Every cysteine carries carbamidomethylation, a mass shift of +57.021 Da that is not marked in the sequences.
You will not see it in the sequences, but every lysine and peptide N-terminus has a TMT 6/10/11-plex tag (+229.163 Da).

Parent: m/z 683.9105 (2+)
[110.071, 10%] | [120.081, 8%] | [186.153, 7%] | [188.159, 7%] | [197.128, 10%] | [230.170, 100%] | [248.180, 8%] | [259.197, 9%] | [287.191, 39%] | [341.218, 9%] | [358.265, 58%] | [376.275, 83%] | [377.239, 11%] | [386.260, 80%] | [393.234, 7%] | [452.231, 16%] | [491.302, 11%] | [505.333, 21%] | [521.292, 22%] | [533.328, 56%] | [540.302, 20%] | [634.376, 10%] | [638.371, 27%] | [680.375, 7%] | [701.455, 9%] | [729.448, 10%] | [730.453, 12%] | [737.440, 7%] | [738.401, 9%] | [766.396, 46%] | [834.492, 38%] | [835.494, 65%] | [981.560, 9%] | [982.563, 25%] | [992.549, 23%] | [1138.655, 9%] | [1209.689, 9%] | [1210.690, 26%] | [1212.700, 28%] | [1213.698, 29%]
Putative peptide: GVFPVFDK [confident]
Modifications: only the fixed ones
Chemical formula: C61[13C]8H105N11[15N]2O15
Calculated monoisotopic mass: 1365.8062 Da
Error: +0.2 ppm
Share of listed intensity explained: 58%
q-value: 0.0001
Protein: unspecific monooxygenase (Cyp2c65, Q148B1)
Stretches of unproven order: none
Identified fragments:
[110.071, 10%] "none" | [120.081, 8%] "imm(F)" | [186.153, 7%] "none" | [188.159, 7%] "none" | [197.128, 10%] "PV internal" | [230.170, 100%] "intact tag" | [248.180, 8%] "none" | [259.197, 9%] "a1" | [287.191, 39%] "b1" | [341.218, 9%] "none" | [358.265, 58%] "a2" | [376.275, 83%] "y1" | [377.239, 11%] "none" | [386.260, 80%] "b2" | [393.234, 7%] "none" | [452.231, 16%] "none" | [491.302, 11%] "y2" | [505.333, 21%] "a3" | [521.292, 22%] "none" | [533.328, 56%] "b3" | [540.302, 20%] "none" | [634.376, 10%] "none" | [638.371, 27%] "y3" | [680.375, 7%] "none" | [701.455, 9%] "a5" | [729.448, 10%] "b5" | [730.453, 12%] "none" | [737.440, 7%] "y4" | [738.401, 9%] "none" | [766.396, 46%] "none" | [834.492, 38%] "y5" | [835.494, 65%] "none" | [981.560, 9%] "y6" | [982.563, 25%] "none" | [992.549, 23%] "none" | [1138.655, 9%] "none" | [1209.689, 9%] "none" | [1210.690, 26%] "none" | [1212.700, 28%] "none" | [1213.698, 29%] "none"

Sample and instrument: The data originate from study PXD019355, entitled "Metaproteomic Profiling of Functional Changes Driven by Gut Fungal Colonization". Sample source (organism): Mus musculus. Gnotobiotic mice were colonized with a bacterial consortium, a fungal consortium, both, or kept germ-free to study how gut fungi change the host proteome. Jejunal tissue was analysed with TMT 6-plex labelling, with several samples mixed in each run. Experimental condition: material: jejunal tissue. The protease here was trypsin. Fragmentation: HCD; instrument: Orbitrap Fusion Lumos.